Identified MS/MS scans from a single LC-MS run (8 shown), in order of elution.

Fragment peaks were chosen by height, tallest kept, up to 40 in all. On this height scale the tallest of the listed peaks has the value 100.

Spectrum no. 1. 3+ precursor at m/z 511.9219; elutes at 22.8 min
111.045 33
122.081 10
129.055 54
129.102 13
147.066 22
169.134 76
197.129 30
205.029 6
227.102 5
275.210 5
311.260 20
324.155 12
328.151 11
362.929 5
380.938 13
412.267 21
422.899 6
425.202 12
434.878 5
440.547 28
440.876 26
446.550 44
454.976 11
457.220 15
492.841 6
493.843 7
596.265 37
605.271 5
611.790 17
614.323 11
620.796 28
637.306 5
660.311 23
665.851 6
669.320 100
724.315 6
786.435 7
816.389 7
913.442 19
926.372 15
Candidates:
* PVPPETPSDSDHKK (prob. 0.99)
Theoretical neutral mass: 1532.7471 Da
Organism: Homo sapiens
Fragment matches: 129.102 [y1-H2O]; 169.134 [a2]; 197.129 [b2]; 227.102 [int. PE]; 275.210 [y2]; 324.155 [int. PPE]; 328.151 [int. PET]; 412.267 [y3]; 425.202 [int. PPET]; 446.550 [y12^3]; 457.220 [y8^2]; 611.790 [y11-H2O^2]; 614.323 [y5]; 620.796 [y11^2]; 660.311 [y12-H2O^2]; 669.320 [y12^2]; 816.389 [y7]; 913.442 [y8]

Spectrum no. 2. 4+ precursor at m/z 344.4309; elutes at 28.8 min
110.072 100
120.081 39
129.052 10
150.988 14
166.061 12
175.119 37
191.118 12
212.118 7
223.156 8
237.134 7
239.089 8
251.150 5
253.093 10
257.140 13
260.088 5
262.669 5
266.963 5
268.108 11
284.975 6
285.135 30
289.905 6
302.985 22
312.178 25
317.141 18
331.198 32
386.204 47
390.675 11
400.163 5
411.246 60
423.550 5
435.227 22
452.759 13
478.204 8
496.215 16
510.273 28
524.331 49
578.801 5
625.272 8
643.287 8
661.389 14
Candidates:
* AFHDGSVHIVHR (prob. 0.99)
Theoretical neutral mass: 1373.6953 Da
Organism: Homo sapiens
Fragment matches: 110.072 [H immonium]; 120.081 [F immonium]; 175.119 [y1]; 191.118 [a2]; 223.156 [int. HI-CO]; 237.134 [int. VH]; 251.150 [int. HI]; 253.093 [int. HD]; 257.140 [int. FH-CO]; 260.088 [int. DGS]; 262.669 [y4^2]; 285.135 [int. FH]; 289.905 [y10^4]; 312.178 [y2]; 331.198 [y5^2]; 386.204 [y10^3]; 400.163 [int. FHD]; 411.246 [y3]; 435.227 [y11^3]; 452.759 [y8^2]; 510.273 [y9^2]; 524.331 [y4]; 578.801 [y10^2]; 661.389 [y5]

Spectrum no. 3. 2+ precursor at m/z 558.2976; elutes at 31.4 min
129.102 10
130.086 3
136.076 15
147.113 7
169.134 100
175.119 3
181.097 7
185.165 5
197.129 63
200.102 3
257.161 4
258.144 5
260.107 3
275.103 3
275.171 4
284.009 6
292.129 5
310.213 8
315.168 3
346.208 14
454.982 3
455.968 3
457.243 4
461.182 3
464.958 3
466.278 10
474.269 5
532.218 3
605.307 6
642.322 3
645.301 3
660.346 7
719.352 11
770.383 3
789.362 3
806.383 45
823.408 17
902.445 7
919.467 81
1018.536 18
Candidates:
* PVLSNMQAQK (prob. 0.99)
Theoretical neutral mass: 1114.5805 Da
Organism: Homo sapiens
Fragment matches: 129.102 [y1-H2O]; 130.086 [y1-NH3]; 147.113 [y1]; 169.134 [a2]; 197.129 [b2]; 200.102 [int. QA]; 257.161 [y2-H2O]; 258.144 [y2-NH3]; 260.107 [int. MQ]; 275.171 [y2]; 310.213 [b3]; 315.168 [int. LSN]; 346.208 [y3]; 457.243 [y4-NH3]; 461.182 [int. SNMQ]; 474.269 [y4]; 605.307 [y5]; 642.322 [b6]; 719.352 [y6]; 770.383 [b7]; 789.362 [y7-NH3]; 806.383 [y7]; 823.408 [b8-H2O]; 902.445 [y8-NH3]; 919.467 [y8]; 1018.536 [y9]

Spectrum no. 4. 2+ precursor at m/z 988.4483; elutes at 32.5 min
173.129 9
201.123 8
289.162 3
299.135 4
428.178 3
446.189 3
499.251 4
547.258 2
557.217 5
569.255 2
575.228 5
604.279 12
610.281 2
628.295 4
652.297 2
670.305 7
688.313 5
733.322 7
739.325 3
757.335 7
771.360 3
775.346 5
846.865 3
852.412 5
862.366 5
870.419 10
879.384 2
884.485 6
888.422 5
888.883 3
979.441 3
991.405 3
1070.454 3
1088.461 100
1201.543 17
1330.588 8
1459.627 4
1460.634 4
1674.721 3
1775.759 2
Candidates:
* TVTGGTEELPEEEGGGGSGGR (prob. 0.99)
Theoretical neutral mass: 1974.8767 Da
Organism: Homo sapiens
Fragment matches: 173.129 [a2]; 201.123 [b2]; 289.162 [y3]; 499.251 [b6-H2O]; 547.258 [y7]; 604.279 [y8]; 628.295 [b7-H2O]; 733.322 [y9]; 757.335 [b8-H2O]; 775.346 [b8]; 862.366 [y10]; 870.419 [b9-H2O]; 879.384 [y19-H2O^2]; 979.441 [precursor-H2O^2]; 991.405 [y11]; 1070.454 [y12-H2O]; 1088.461 [y12]; 1201.543 [y13]; 1330.588 [y14]; 1459.627 [y15]; 1460.634 [y15 13C]; 1674.721 [y18]; 1775.759 [y19]

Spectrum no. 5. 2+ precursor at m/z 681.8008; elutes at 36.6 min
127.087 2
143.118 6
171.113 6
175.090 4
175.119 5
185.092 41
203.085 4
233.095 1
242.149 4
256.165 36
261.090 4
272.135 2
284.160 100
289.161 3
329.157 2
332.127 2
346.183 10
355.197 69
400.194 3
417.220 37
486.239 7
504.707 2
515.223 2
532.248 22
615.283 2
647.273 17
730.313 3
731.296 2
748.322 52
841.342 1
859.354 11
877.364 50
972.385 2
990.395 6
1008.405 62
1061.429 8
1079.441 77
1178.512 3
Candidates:
* (+42.01)-AAVAMETDDAGNR (prob. 0.99)
Theoretical neutral mass: 1361.5881 Da
Organism: Homo sapiens
Fragment matches: 143.118 [int. AV-CO]; 171.113 [int. AV]; 175.090 [int. AM-CO]; 175.119 [y1]; 185.092 [b2]; 203.085 [int. AM]; 233.095 [int. ME-CO]; 242.149 [int. AVA]; 256.165 [a3]; 261.090 [int. ME]; 272.135 [y2-NH3]; 284.160 [b3]; 289.161 [y2]; 329.157 [y3-NH3]; 332.127 [int. AME]; 346.183 [y3]; 355.197 [b4]; 400.194 [y4-NH3]; 417.220 [y4]; 486.239 [b5]; 504.707 [y9^2]; 515.223 [y5-NH3]; 532.248 [y5]; 615.283 [b6]; 647.273 [y6]; 730.313 [y7-H2O]; 731.296 [y7-NH3]; 748.322 [y7]; 859.354 [y8-H2O]; 877.364 [y8]; 990.395 [y9-H2O]; 1008.405 [y9]; 1061.429 [y10-H2O]; 1079.441 [y10]; 1178.512 [y11]

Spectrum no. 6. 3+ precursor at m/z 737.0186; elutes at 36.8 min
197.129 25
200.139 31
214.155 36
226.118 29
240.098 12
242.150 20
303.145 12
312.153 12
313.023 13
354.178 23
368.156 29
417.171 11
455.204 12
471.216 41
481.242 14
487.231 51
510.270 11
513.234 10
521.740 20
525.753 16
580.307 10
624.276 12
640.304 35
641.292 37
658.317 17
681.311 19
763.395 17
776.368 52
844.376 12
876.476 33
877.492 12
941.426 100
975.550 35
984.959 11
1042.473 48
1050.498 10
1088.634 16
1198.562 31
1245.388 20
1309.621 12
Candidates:
* QLSSNQPQQGVTPYGHPSHF (prob. 0.90)
Theoretical neutral mass: 2208.0348 Da
Organism: Homo sapiens
Fragment matches: 214.155 [a2]; 226.118 [int. QP]; 242.150 [b2]; 303.145 [y2]; 312.153 [b3-NH3]; 354.178 [int. QPQ]; 417.171 [int. SSNQ]; 455.204 [int. PYGH]; 471.216 [y8^2]; 487.231 [y4]; 510.270 [int. PQQGV]; 513.234 [b5-NH3]; 521.740 [y9^2]; 640.304 [b6-H2O]; 641.292 [b6-NH3]; 658.317 [b6]; 681.311 [y6]; 776.368 [y14^2]; 844.376 [y7]; 941.426 [y8]; 1042.473 [y9]; 1050.498 [b10-H2O]; 1198.562 [y11]

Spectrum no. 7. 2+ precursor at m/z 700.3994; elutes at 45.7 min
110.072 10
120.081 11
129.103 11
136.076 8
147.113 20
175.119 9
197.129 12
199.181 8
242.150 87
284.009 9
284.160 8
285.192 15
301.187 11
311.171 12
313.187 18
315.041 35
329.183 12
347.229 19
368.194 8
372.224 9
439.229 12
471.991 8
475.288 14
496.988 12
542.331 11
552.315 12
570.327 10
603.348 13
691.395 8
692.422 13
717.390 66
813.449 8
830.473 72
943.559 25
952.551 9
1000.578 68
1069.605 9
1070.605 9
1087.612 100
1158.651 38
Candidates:
* AGLASGLLNQQSLK (prob. 0.99)
Theoretical neutral mass: 1398.7831 Da
Organism: Homo sapiens
Fragment matches: 129.103 [y1-H2O]; 147.113 [y1]; 242.150 [b3]; 285.192 [a4]; 311.171 [int. QSL-H2O]; 313.187 [b4]; 329.183 [int. QSL]; 347.229 [y3]; 439.229 [b6-H2O]; 475.288 [y4]; 542.331 [a7]; 552.315 [b7-H2O]; 570.327 [b7]; 603.348 [y5]; 691.395 [precursor-H2O^2]; 717.390 [y6]; 813.449 [y7-NH3]; 830.473 [y7]; 943.559 [y8]; 1000.578 [y9]; 1069.605 [y10-H2O]; 1070.605 [y10-H2O 13C]; 1087.612 [y10]; 1158.651 [y11]

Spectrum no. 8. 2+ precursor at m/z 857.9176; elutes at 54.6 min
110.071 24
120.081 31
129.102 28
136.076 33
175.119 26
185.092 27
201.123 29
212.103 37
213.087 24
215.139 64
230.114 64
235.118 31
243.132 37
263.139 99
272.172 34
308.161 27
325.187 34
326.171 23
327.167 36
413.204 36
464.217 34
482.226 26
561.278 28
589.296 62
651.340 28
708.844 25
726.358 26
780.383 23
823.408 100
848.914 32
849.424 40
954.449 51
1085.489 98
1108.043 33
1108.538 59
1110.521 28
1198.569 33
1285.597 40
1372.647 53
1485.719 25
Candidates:
* QTLSSIMMPHPASAPF (prob. 0.99)
Theoretical neutral mass: 1713.8218 Da
Organism: Homo sapiens
Fragment matches: 110.071 [H immonium]; 120.081 [F immonium]; 201.123 [int. LS]; 212.103 [b2-H2O]; 213.087 [b2-NH3]; 215.139 [int. TL]; 230.114 [b2]; 235.118 [int. PH]; 263.139 [y2]; 325.187 [b3-H2O]; 326.171 [b3-NH3]; 327.167 [int. PASA]; 413.204 [b4-NH3]; 561.278 [int. PHPASA]; 589.296 [y6]; 726.358 [y7]; 823.408 [y8]; 848.914 [precursor-H2O^2]; 954.449 [y9]; 1085.489 [y10]; 1108.538 [b10-H2O]; 1198.569 [y11]; 1285.597 [y12]; 1372.647 [y13]; 1485.719 [y14]

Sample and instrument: Organism(s): Homo sapiens. Fragmentation method: HCD.